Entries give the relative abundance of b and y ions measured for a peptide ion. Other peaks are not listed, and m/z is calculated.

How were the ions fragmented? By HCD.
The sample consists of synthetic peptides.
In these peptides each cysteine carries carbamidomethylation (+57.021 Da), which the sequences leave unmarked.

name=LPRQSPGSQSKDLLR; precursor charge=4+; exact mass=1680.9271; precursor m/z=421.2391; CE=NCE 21
          m/z    Height [%]         label
      175.119             1            y1
      184.126             1         b3 2+
      211.144             1            b2
      248.156             1         b4 2+
      288.203             1            y2
      291.672             7         b5 2+
      316.182             1         y8 3+
      322.708             1         y5 2+
      340.198             1         b6 2+
      366.224             1         y6 2+
      367.245             1            b3
      367.540             9        y10 3+
      368.709             1         b7 2+
      389.547             1        b11 3+
      396.551             1        y11 3+
      401.287             1            y3
      427.890             1        b12 3+
      430.253             1         y7 2+
      473.769             1         y8 2+
      476.254             1         b9 2+
      491.271             5        y13 3+
      495.304             1            b4
      502.280             8         y9 2+
      503.279             1        b14 3+
      516.314             2            y4
      519.770             1        b10 2+
      523.622           100        y14 3+
      550.807            23        y10 2+
      582.336             4            b5
      583.817             1        b11 2+
      594.323             1        y11 2+
      641.331             1        b12 2+
      644.409             1            y5
      658.352             1        y12 2+
      697.873             1        b13 2+
      731.441             1            y6
      736.402             1        y13 2+
      736.410             1            b7
      859.500             1            y7
$$$$

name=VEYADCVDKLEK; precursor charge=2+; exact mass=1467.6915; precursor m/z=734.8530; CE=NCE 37
          m/z    Height [%]         label
      147.113            26            y1
      229.118           100            b2
      276.155            12            y2
      389.239            17            y3
      392.182            15            b3
      446.234             7         y7 2+
      463.219             2            b4
      503.747             7         y8 2+
      517.334            29            y4
      539.266             9         y9 2+
      578.246             1            b5
      620.798             8        y10 2+
      632.361            24            y5
      685.319             3        y11 2+
      731.430             9            y6
      738.276             1            b6
      891.460            28            y7
     1006.487            35            y8
     1077.525            30            y9
     1193.551             1           b10
     1240.588            19           y10
     1322.593             1           b11
     1369.630             1           y11
$$$$

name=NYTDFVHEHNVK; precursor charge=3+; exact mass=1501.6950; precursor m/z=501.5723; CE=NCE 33
          m/z    Height [%]         label
      147.113            60            y1
      246.181            18            y2
      278.114            11            b2
      360.224            23            y3
      382.196            67         y6 2+
      431.730            37         y7 2+
      497.283            58            y4
      505.264            71         y8 2+
      562.778           100         y9 2+
      613.302            98        y10 2+
      626.326            48            y5
      694.833            10        y11 2+
      763.385            97            y6
      862.453            25            y7
$$$$